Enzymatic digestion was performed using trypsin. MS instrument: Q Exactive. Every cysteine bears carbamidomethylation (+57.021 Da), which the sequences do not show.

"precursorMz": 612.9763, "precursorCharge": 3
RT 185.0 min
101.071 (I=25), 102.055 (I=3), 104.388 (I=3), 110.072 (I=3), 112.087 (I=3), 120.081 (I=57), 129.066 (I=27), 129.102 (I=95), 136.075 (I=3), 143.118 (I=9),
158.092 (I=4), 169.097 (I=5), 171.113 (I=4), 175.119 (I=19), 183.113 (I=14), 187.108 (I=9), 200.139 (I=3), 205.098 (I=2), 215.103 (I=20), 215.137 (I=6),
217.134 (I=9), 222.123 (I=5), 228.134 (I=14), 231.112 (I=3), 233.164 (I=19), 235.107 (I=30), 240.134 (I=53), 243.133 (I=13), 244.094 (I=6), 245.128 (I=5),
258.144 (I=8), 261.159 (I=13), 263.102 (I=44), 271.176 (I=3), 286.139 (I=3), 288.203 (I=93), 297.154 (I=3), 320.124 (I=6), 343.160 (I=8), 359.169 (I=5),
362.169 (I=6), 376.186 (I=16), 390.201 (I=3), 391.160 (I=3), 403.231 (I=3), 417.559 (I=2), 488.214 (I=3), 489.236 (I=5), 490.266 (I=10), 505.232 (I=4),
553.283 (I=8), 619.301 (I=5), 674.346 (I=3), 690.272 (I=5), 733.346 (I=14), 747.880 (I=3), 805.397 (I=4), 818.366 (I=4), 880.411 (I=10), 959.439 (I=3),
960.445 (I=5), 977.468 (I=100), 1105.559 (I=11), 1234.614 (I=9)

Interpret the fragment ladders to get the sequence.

Precursor m/z 612.9763, charge 3+, neutral mass 1835.907 Da.

y series, read from the C-terminus, starting from water plus a proton (19.018):
y1 175.119: +156.101 = R
y2 288.203: +113.084 = L/I
y3 403.231: +115.028 = D
y4 490.266: +87.035 = S
y5 619.301: +129.035 = E
y6 733.346: +114.045 = N
y7 880.411: +147.065 = F
y8 977.468: +97.057 = P
y9 1105.559: +128.091 = K
y10 1234.614: +129.055 = E
Remaining mass between the last y ion and MH+: 602.30 = an unassigned stretch

Reading from the N-terminal end, the b series starts at a proton (1.007):
b? 129.066: +128.059 = perhaps Q, or A + G (order unknown)
b? 228.134: +99.068 = V
b? 343.160: +115.026 = D

b 343.160 plus y 1234.614 differs from the neutral mass plus two protons by 260.15 = perhaps F + L/I (order unknown)

From these steps alone: (128.059 Da)VD(260.15 Da)EKPFNESDLR. I and L are not distinguished.

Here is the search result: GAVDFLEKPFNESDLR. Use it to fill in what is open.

Gap 128.059 -> GA (128.059)
Gap 260.15 -> FL (260.152)
Total: 1835.905 Da calculated, 1835.907 Da from the precursor.

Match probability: 0.99
Ions assigned:
- 101.07: a2+
- 102.06: imm(E)
- 112.09: imm(R-NH3)
- 120.08: imm(F)
- 129.07: b2+
- 143.12: AV-CO internal
- 158.09: y1-NH3+
- 171.11: AV internal
- 175.12: y1+
- 187.11: VD-CO internal
- 200.14: a3+
- 215.10: VD internal
- 215.14: LE-CO internal
- 217.13: PF-CO internal
- 228.13: b3+
- 233.16: FL-CO internal
- 235.11: DF-CO internal
- 240.13: EK-H2O internal
- 243.13: LE internal
- 244.09: NE internal
- 245.13: PF internal
- 258.14: EK internal
- 261.16: FL internal
- 263.10: DF internal
- 271.18: y2-NH3+
- 286.14: AVD internal
- 288.20: y2+
- 343.16: b4+
- 359.17: PFN internal
- 362.17: VDF internal
- 376.19: DFL internal
- 390.20: FLE internal
- 391.16: FNE internal
- 403.23: y3+
- 488.21: PFNE internal
- 489.24: y8++
- 490.27: y4+
- 505.23: DFLE internal
- 553.28: y9++
- 619.30: y5+
- 674.35: b12++
- 690.27: PFNESD internal
- 733.35: y6+
- 747.88: y12++
- 805.40: y13++
- 880.41: y7+
- 959.44: y8-H2O+
- 960.45: y8-NH3+
- 977.47: y8+
- 1105.56: y9+
- 1234.61: y10+